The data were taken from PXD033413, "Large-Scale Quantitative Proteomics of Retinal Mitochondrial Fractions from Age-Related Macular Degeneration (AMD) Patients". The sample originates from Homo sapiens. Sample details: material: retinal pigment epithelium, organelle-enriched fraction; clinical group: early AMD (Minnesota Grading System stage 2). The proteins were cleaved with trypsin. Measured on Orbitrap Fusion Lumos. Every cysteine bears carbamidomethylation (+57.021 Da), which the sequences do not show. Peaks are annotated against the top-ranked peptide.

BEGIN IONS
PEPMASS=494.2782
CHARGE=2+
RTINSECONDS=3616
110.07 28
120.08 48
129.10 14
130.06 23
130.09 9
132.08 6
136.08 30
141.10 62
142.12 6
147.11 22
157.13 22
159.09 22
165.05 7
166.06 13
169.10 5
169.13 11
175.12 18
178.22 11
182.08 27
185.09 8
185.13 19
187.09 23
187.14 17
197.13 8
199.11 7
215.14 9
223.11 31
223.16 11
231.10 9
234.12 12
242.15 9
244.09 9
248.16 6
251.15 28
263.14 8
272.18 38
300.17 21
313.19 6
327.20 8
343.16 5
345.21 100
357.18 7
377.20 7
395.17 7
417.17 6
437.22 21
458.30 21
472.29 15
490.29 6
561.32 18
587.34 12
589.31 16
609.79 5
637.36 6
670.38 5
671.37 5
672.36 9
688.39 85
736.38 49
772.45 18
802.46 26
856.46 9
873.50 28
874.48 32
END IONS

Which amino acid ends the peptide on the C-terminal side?
K = lysine.

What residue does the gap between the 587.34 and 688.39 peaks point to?
The gap equals 101.05 and corresponds to threonine (T), which has a residue mass of 101.05.

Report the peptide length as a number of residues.
The peptide has 8 residues.

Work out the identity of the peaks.
129.10 -> y1-H2O; 130.09 -> y1-NH3; 147.11 -> y1; 159.09 -> imm. W; 248.16 -> y2; 272.18 -> a2; 300.17 -> b2; 327.20 -> y3-H2O; 345.21 -> y3; 458.30 -> y4; 587.34 -> y5; 670.38 -> y6-H2O; 688.39 -> y6; 856.46 -> y7-H2O

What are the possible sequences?
LWTEIPTK (high)

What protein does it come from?
Inositol 1,4,5-trisphosphate-gated calcium channel ITPR2 (ITPR2, Q14571), residues 803 to 810.

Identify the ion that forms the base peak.
Identity of m/z 345.21: y3 - the last 3 residues (PTK), charge 1+.